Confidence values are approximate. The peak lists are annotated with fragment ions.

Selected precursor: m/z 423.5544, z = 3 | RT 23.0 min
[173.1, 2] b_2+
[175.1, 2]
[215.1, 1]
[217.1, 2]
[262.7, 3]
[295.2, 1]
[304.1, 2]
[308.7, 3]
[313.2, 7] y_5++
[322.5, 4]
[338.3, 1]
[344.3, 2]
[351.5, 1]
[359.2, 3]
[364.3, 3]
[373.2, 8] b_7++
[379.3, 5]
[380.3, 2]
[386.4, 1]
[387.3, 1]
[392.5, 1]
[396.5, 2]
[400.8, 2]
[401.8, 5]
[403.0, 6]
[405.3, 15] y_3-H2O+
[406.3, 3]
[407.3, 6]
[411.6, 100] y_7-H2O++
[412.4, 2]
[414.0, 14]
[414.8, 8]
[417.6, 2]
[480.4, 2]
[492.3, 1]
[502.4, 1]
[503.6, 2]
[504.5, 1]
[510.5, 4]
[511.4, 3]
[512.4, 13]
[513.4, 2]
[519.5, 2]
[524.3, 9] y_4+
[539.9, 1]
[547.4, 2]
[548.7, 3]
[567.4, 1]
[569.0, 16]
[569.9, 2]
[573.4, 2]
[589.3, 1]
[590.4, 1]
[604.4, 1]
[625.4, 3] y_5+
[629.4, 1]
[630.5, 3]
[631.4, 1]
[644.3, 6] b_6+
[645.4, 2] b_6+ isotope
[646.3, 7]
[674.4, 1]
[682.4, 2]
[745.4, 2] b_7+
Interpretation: ATKEDVTTTFR
Match confidence: 90%
Share of listed intensity explained: 48% | Bond coverage: 3 of 10 | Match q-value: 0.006 | Observed mass: 1267.641 Da

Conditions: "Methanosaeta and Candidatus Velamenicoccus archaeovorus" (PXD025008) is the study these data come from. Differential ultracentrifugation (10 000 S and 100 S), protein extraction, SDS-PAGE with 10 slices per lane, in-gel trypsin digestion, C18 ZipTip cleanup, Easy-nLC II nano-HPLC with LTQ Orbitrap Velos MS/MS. Sample details: run type: fraction series; organism: Methanosaeta and Candidatus Velamenicoccus archaeovorus (enrichment culture); material: cells; medium: methanogenic medium with limonene as carbon source; extract: 10 000 S pellet (10kS cells); fraction: gel slice 01. The digesting enzyme was trypsin. Data were collected with CID fragmentation on LTQ Orbitrap Velos. Fragment masses are of low resolution, good to about 0.5 m/z.